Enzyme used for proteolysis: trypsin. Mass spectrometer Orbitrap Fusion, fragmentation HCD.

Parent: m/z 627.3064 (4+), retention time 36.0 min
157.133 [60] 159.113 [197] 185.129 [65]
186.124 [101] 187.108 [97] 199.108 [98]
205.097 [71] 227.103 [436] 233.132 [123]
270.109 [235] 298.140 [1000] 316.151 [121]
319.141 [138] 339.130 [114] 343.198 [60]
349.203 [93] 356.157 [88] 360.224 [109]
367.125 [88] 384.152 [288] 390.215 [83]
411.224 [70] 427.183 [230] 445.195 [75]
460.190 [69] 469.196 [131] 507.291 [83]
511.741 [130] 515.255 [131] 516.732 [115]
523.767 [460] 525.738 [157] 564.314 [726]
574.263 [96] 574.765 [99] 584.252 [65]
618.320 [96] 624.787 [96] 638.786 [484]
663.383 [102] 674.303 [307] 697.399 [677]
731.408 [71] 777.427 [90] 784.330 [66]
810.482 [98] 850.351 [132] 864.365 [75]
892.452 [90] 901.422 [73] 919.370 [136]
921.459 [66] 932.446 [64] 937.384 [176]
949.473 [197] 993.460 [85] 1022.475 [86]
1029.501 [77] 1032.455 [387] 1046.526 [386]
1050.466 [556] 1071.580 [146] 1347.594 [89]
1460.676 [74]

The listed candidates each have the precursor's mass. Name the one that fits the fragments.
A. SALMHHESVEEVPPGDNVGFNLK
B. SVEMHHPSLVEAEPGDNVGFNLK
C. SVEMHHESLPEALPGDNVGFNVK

The answer is C.

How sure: 99%
Peaks accounted for: 157.133 = internal AL-CO, 159.113 = a2, 185.129 = internal AL, 187.108 = b2, 199.108 = internal PE-CO, 205.097 = internal GF, 227.103 = internal PE, 270.109 = internal PGD, 298.140 = b3-H2O, 316.151 = b3, 319.141 = internal GFN, 343.198 = y3-NH3, 360.224 = y3, 384.152 = internal PGDN, 411.224 = internal LPEA, 460.190 = b8-H2O(2+), 469.196 = b8(2+), 507.291 = y4, 515.255 = y10-NH3(2+), 516.732 = b9-H2O(2+), 523.767 = y10(2+), 525.738 = b9(2+), 564.314 = y5, 574.263 = b10(2+), 574.765 = b10(2+) isotope, 584.252 = b5, 638.786 = b11(2+), 663.383 = y6, 674.303 = b12(2+), 777.427 = y7, 850.351 = b7, 892.452 = y8, 919.370 = b8-H2O, 932.446 = y9-NH3, 937.384 = b8, 949.473 = y9, 1022.475 = a9, 1029.501 = y10-NH3, 1032.455 = b9-H2O, 1046.526 = y10, 1050.466 = b9, 1347.594 = b12, 1460.676 = b13